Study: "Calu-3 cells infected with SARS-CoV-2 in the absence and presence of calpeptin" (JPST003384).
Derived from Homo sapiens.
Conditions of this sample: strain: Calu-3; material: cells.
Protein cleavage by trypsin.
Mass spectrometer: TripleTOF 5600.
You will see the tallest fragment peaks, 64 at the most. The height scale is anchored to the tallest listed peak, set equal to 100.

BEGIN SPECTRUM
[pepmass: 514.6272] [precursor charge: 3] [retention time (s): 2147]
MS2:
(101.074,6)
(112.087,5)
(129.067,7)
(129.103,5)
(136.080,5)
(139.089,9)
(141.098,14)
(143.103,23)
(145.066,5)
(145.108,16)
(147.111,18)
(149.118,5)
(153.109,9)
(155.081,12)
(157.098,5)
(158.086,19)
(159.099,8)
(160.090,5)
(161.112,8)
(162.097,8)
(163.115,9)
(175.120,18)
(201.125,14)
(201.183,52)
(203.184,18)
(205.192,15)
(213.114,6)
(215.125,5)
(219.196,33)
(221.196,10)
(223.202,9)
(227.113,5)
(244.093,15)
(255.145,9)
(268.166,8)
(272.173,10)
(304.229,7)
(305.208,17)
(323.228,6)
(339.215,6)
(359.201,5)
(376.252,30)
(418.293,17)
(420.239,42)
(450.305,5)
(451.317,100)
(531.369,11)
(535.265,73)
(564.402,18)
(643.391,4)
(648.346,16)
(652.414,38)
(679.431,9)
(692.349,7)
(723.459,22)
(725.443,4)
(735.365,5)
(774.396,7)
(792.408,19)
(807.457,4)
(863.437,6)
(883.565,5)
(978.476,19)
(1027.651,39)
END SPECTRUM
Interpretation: [iTRAQ8plex]-DDLSGADIK[iTRAQ8plex] (confident)
Elemental formula: C52[13C]14H112N16[15N]2O23; Monoisotopic mass: 1540.8558 Da; Mass error: +2.6 ppm; Bond coverage: 7 of 8; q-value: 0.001; Protein: 26S proteasome regulatory subunit 4 (PSMC1, P62191); Residues: 388-396; Order not fixed by the main ion series: S4-G5
Fragment ions: {"244.093": "int GAD", "420.239": "b_1", "451.317": "y_1", "535.265": "b_2", "564.402": "y_2", "648.346": "b_3", "679.431": "y_3", "774.396": "b_5-H2O", "792.408": "b_5", "863.437": "b_6", "978.476": "b_7"}